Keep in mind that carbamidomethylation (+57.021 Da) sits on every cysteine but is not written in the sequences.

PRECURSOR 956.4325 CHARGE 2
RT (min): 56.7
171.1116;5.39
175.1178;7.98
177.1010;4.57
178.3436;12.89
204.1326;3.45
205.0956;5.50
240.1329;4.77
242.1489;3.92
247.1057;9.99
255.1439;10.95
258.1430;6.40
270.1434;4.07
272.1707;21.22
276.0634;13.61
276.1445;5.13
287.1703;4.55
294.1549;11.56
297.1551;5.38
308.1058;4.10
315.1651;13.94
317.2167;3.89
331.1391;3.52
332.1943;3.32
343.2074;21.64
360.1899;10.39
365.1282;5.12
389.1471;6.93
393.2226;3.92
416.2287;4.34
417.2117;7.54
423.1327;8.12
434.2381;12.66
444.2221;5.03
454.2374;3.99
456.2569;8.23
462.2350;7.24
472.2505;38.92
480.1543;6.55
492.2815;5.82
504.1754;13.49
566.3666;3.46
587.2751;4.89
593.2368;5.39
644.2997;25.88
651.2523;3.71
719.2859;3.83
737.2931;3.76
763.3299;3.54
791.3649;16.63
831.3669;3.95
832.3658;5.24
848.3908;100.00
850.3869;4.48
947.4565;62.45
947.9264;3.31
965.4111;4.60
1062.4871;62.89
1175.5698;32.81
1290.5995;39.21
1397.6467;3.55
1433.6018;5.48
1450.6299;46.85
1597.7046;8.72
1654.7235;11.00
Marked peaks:
175.1178 y1
272.1707 y2
343.2074 y3
472.2505 y4
587.2751 y5
644.2997 y6
791.3649 y7
848.3908 y8
947.4565 y9
1062.4871 y10
1175.5698 y11
1290.5995 y12
1450.6299 y13
1597.7046 y14
1654.7235 y15
258.1430 b3
315.1651 b4
462.2350 b5
737.2931 b7
850.3869 b8
965.4111 b9
255.1439 y2-NH3
454.2374 y4-H2O
831.3669 y8-NH3
1433.6018 y13-NH3
240.1329 b3-H2O
297.1551 b4-H2O
444.2221 b5-H2O
719.2859 b7-H2O
832.3658 b8-H2O
287.1703 a4
434.2381 a5
947.9264 precursor-NH3 2+
171.1116 internal GL
177.1010 internal GF-CO
205.0956 internal GF
276.0634 internal CD
308.1058 internal FC
365.1282 internal GFC
389.1471 internal CDL
423.1327 internal FCD
480.1543 internal GFCD
504.1754 internal CDLD
Proposed sequence: SGLGFCDLDVGFGDEAPR 0.99
PTMs: only the fixed ones | Chemical formula: C82H122N22O29S | Calculated monoisotopic mass: 1910.8469 Da | Intensity explained: 85% | Species: Arabidopsis thaliana | Observed mass: 1910.850 Da | Stretches of unproven order: S1-L3

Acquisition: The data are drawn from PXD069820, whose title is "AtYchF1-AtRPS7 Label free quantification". The sample was taken from Arabidopsis thaliana. Experimental condition: material: whole seedlings; time: 11 days old. Enzymatic digestion was performed using trypsin. The instrument was Orbitrap Fusion Lumos, and the fragmentation method was HCD.